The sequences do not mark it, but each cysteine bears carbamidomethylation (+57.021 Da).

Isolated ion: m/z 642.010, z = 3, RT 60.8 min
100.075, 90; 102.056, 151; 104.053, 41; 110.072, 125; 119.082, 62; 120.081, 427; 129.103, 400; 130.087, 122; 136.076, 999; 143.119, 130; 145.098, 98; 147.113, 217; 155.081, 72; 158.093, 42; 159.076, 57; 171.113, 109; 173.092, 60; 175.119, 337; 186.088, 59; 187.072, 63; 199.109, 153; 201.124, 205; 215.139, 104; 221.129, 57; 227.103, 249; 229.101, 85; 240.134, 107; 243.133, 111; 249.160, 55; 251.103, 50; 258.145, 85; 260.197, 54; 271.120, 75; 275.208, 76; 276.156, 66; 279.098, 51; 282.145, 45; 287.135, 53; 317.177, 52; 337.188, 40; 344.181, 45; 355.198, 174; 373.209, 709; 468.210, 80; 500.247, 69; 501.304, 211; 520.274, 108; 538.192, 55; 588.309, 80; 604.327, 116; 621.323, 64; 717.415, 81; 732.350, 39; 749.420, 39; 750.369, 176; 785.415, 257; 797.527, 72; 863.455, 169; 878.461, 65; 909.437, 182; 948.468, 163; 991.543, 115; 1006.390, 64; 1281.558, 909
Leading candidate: KATQGLADYIIETFPEK (firm, 99%)
PTMs: none | Monoisotopic mass: 1922.9989 Da | Cleavages seen: 9 of 16 | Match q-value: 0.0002 | Precursor neutral mass: 1923.008 Da | Residues whose order the peaks leave open: K1-D8
Peak assignments: 136.08 -> imm. Y; 373.21 -> y(3); 120.08 -> imm. F; 129.10 -> y(1)-H2O; 785.42 -> b(8); 147.11 -> y(1); 750.37 -> y(6); 355.20 -> y(3)-H2O; 863.46 -> y(7); 948.47 -> b(9); 102.06 -> imm. E; 130.09 -> y(1)-NH3; 520.27 -> y(4); 258.15 -> y(2)-H2O; 276.16 -> y(2); 621.32 -> y(5); 287.14 -> int TQG; 344.18 -> int IET; 732.35 -> y(6)-H2O

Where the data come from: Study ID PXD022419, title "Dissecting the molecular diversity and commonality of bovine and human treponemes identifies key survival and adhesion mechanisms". Experimental condition: material: cell pellet. Peptides were produced with trypsin as the protease. Spectrometer: Q Exactive.